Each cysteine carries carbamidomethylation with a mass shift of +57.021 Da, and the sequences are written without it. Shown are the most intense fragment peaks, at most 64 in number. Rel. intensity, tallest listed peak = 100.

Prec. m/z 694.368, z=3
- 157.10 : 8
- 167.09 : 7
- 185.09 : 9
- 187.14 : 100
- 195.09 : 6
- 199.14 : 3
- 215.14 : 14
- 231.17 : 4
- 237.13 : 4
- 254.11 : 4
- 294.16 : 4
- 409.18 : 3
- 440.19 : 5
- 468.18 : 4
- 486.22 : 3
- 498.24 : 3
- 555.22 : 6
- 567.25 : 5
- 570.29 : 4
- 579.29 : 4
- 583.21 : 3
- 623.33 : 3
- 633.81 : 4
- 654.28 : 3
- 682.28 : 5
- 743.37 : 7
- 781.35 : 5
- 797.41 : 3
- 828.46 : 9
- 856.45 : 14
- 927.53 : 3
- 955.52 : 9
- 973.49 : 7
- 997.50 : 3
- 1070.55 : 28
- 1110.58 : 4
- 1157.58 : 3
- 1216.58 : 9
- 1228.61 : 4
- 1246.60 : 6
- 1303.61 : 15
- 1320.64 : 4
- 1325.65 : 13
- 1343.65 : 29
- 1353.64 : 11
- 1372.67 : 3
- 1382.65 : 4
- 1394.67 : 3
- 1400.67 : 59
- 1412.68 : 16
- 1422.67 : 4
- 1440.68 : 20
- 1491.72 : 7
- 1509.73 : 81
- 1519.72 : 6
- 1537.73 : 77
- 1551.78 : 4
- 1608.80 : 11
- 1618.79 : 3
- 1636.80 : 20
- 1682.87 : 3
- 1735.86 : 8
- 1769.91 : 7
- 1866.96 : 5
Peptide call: TIPSSVDRTIVDSADGHVVL
How sure: 0.90
Modified residues: none | Elemental formula: C89H149N25O32 | Monoisotopic mass: 2080.0800 Da | Share of listed intensity explained: 21%
Fragment ions: y2 (231.17), y8 (797.41), y16 (1682.87), y17 (1769.91), y18 (1866.96), b2 (215.14), b8 (856.45), a2 (187.14), a8 (828.46)

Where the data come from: The biological source of the sample is Caenorhabditis elegans. Recorded for this sample: strain: syp-4::ha(ie29); gfp::cosa-1(meIs8); genotype: HA-tagged SYP-4, GFP-tagged COSA-1; material: meiotic nuclei from germline; time: young adult (48 hours after L1); medium: peptone-enriched nematode growth medium with E. coli OP50; treatment: bait: anti-HA antibody (SYP-4::HA); extract: anti-HA immunoprecipitation, in-gel digestion. Digestion of the proteins employed chymotrypsin.